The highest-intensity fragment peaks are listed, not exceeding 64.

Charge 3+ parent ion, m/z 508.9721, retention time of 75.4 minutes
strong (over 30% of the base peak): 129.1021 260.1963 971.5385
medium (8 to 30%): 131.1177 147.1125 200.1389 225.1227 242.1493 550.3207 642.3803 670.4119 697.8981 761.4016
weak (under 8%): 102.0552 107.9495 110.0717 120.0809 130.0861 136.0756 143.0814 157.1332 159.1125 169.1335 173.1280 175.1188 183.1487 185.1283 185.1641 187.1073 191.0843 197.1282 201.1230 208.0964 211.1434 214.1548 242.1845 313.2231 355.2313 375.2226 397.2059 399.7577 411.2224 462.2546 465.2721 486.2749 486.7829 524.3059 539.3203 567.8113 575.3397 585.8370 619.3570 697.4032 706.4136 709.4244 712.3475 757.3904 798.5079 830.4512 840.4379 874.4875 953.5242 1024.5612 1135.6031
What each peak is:
m/z 102.0552: imm. E
m/z 129.1021: y1-H2O
m/z 130.0861: y1-NH3
m/z 147.1125: y1
m/z 157.1332: internal LA-CO
m/z 173.1280: internal IS-CO
m/z 183.1487: internal PI-CO
m/z 185.1283: internal LA
m/z 200.1389: internal AK
m/z 201.1230: internal IS
m/z 211.1434: internal PI
m/z 214.1548: a2
m/z 225.1227: b2-NH3
m/z 242.1493: b2
m/z 242.1845: y2-H2O
m/z 260.1963: y2
m/z 313.2231: internal LAK
m/z 355.2313: b3
m/z 375.2226: y3
m/z 397.2059: internal PIGE
m/z 462.2546: y4
m/z 486.2749: y9^2+
m/z 550.3207: y10^2+
m/z 575.3397: y5
m/z 585.8370: y11^2+
m/z 642.3803: y12^2+
m/z 697.4032: y13-H2O^2+
m/z 697.8981: y13-NH3^2+
m/z 706.4136: y13^2+
m/z 761.4016: y7
m/z 874.4875: y8
m/z 953.5242: y9-H2O
m/z 971.5385: y9
Rank 1: LQLAKPIGEISDLK
Posterior probability: 0.99
Calculated mass: 1523.8923 Da | Cleavages seen: 12 of 13 | Species: Marchantia polymorpha | Measured neutral mass: 1523.894 Da

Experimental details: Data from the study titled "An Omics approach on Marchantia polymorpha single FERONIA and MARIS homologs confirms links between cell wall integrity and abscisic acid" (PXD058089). The sample was obtained from Marchantia polymorpha. Conditions of this sample: run type: fraction series; material: thallus with rhizoids; pooled conditions: Tak-1, Tak-2, Mpfer-1, Mpmri-1; extract: strong cation exchange fractionation; fraction: SCX fraction 8. Proteolysis was carried out with trypsin. Fragmentation by HCD; spectra measured on Q Exactive Plus.